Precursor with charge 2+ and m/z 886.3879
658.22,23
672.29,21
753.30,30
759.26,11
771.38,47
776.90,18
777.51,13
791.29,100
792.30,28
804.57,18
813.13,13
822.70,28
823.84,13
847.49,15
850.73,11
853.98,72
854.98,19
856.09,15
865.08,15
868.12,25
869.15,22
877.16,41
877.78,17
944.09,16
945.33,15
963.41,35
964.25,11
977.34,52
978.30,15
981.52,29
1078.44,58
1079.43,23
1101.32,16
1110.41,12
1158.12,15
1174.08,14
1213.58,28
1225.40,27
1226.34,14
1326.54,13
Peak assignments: y6 791.29 | y8 977.34 | y9 1078.44 | y10 1225.40 | y11 1326.54 | b10 981.52 | b10-H2O 963.41 | prec-H2O++ 877.16 | y6 M+1 792.30 | b10-H2O M+1 964.25 | y8 M+1 978.30 | y9 M+1 1079.43 | y10 M+1 1226.34
Top hit: ASSVTTFTGEPN[Deamidated]M[Oxidation]C[Carbamidomethyl]PR
Match confidence: weak
Runners-up: none
Observed mass: 1770.761 Da

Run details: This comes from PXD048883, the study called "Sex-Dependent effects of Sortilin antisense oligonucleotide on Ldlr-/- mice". The analysed material came from Mus musculus. Conditions of this sample: material: aortic arch; genotype: Ldlr knockout; medium: high-fat diet; time: 15 weeks of treatment; treatment: control antisense oligonucleotide (ASO-CT). Digestion of the proteins employed trypsin. The instrument was Orbitrap Fusion Lumos, and the fragmentation method was CID. Expect fragment mass errors of up to 0.5 m/z.